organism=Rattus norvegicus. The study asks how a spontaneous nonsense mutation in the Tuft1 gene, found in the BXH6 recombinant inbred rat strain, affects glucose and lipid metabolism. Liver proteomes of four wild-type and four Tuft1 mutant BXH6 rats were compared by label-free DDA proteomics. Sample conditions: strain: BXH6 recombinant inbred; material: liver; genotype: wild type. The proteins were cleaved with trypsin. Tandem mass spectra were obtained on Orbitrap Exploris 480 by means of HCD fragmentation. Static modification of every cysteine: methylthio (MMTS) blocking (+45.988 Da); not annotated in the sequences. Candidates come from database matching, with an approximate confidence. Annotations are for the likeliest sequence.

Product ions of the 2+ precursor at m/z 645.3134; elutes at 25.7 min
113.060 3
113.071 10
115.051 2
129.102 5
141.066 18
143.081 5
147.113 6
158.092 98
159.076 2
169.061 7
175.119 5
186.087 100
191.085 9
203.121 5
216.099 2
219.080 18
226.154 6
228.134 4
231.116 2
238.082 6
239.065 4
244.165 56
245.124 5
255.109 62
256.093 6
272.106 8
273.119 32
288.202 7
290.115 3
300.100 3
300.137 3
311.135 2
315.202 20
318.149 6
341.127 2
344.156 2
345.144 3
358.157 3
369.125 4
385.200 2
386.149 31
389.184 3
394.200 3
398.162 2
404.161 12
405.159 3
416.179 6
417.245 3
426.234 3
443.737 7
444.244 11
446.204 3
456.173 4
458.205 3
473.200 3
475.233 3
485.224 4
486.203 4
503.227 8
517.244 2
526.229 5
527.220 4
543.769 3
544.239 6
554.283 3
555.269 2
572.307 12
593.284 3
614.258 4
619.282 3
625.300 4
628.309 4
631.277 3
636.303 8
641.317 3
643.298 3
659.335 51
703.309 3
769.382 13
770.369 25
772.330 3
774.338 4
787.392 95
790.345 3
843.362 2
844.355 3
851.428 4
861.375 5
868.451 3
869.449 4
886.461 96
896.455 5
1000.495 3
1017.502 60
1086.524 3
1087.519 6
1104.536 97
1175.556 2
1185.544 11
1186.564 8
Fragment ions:
147.113  y1
244.165  y2
315.202  y3
444.244  y4
572.307  y5
659.335  y6
787.392  y7
394.200  y7^2+
886.461  y8
443.737  y8^2+
1017.502  y9
1104.536  y10
186.087  b2
273.119  b3
404.161  b4
503.227  b5
129.102  y1-H2O
226.154  y2-H2O
426.234  y4-H2O
769.382  y7-H2O
770.369  y7-NH3
868.451  y8-H2O
1086.524  y10-H2O
543.769  y10-H2O^2+
169.061  b2-NH3
255.109  b3-H2O
256.093  b3-NH3
386.149  b4-H2O
486.203  b5-NH3
614.258  b6-NH3
158.092  a2
245.124  a3
475.233  a5
636.303  parent-H2O^2+
141.066  internal AS-H2O
159.076  internal AS
191.085  internal SM-CO
203.121  internal MV-CO
216.099  internal QS
219.080  internal SM
228.134  internal VQ
231.116  internal MV
272.106  internal ASM-H2O
290.115  internal ASM
300.137  internal SMV-H2O
318.149  internal SMV
344.156  internal QSQ
389.184  internal ASMV
416.179  internal SQEA
446.204  internal SMVQ
473.200  internal QSQE
Top candidate: NASMVQSQEAPK
Posterior probability: 99%
Competing matches: none
Mods: none | Calculated monoisotopic mass: 1288.6082 Da | Error: +3.2 ppm | Share of listed intensity explained: 85% | Bond coverage: 10 of 11 | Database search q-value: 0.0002 | From protein: Ribosome-binding protein 1 (Rrbp1, F1M853) | Residues: 661-672 | Taxon: Rattus norvegicus | Measured neutral mass: 1288.612 Da | Order taken from the database: N1-A2